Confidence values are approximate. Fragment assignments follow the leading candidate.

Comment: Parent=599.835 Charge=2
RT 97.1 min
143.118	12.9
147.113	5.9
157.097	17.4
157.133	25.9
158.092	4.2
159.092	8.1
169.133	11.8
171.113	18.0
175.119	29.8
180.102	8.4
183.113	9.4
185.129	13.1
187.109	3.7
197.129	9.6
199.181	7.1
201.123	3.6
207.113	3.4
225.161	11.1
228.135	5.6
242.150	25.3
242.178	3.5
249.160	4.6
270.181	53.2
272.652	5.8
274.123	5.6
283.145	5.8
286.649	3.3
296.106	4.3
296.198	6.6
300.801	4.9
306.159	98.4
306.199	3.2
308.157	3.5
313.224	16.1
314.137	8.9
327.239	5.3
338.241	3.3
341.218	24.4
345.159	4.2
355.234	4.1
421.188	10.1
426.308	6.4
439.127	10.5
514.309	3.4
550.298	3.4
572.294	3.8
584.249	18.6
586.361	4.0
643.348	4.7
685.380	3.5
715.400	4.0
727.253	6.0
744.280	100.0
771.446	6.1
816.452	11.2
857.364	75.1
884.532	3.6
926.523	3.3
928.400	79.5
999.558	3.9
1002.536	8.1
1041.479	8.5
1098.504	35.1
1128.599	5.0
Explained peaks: 175.119 is y1, 586.361 is y6, 715.400 is y7, 816.452 is y8, 1002.536 is y9, 550.298 is y10²⁺, 197.129 is b2, 158.092 is y1-NH3, 169.133 is a2, 159.092 is immonium W
Best match: VPWTEAAGVIR (high)
Modifications: none; Calculated mass: 1197.6506 Da; Backbone bonds with an ion: 6 of 10; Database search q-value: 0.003
Probable co-eluting peptide: VGLAIC[Carbamidomethyl]YDMR [z=2] - 157.097 is b2, 270.181 is b3, 306.159 is y2, 341.218 is b4, 421.188 is y3, 584.249 is y4, 744.280 is y5, 857.364 is y6, 928.400 is y7, 1041.479 is y8, 1098.504 is y9

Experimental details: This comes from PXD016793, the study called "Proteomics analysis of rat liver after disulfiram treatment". The specimen is from Rattus norvegicus. Recorded for this sample: strain: Sprague-Dawley; material: liver; treatment: none (standard diet alone); dose: 0 mg/kg body weight; medium: standard diet; time: 12 weeks. Digestion was done with trypsin. Fragmentation by HCD; spectra measured on Q Exactive.